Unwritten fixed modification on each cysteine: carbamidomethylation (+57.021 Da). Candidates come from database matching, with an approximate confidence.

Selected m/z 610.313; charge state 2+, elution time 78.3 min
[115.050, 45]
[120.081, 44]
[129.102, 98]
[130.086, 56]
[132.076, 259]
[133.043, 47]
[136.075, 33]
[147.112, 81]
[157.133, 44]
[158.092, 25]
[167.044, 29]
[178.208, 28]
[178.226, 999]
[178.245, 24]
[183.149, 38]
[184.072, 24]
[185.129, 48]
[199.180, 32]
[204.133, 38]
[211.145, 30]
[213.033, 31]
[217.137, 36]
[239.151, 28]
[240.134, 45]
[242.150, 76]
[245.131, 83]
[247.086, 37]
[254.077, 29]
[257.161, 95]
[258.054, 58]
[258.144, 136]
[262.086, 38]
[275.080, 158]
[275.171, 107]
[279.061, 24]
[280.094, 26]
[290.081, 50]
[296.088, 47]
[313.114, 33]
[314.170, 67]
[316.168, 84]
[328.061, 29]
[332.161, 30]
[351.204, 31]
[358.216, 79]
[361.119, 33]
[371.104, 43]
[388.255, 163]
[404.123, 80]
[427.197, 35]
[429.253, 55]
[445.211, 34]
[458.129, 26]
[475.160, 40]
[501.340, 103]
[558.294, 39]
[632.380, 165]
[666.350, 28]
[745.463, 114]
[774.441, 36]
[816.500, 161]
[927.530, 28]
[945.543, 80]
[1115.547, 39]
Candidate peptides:
1. NCEALMLLQK, probability 0.99
Formula: C51H90N14O16S2; Share of listed intensity explained: 46%; Cleavages seen: 8 of 9; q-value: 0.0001; Measured neutral mass: 1218.611 Da; Order not fixed by the main ion series: N1-C2
Peak labels:
* 632.38 = y5
* 388.26 = y3
* 816.50 = y7
* 275.08 = b2
* 258.14 = y2-NH3
* 745.46 = y6
* 275.17 = y2
* 501.34 = y4
* 129.10 = y1-H2O
* 257.16 = y2-H2O
* 316.17 = int ALM
* 147.11 = y1
* 945.54 = y8
* 404.12 = b3
* 358.22 = int LML
* 314.17 = int EAL
* 258.05 = b2-NH3
* 130.09 = y1-NH3
* 429.25 = int ALML
* 133.04 = imm. C(cam)
* 475.16 = b4
* 247.09 = a2
* 445.21 = int EALM
* 361.12 = int CEA
* 927.53 = y8-H2O
* 458.13 = b4-NH3

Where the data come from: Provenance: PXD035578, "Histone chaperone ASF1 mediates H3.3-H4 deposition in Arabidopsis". Species of origin: Arabidopsis thaliana. The sample: strain: Col-0; method: IP-MS, 140 min gradient, Orbitrap. The enzyme used for digestion was trypsin. Fragmentation by HCD.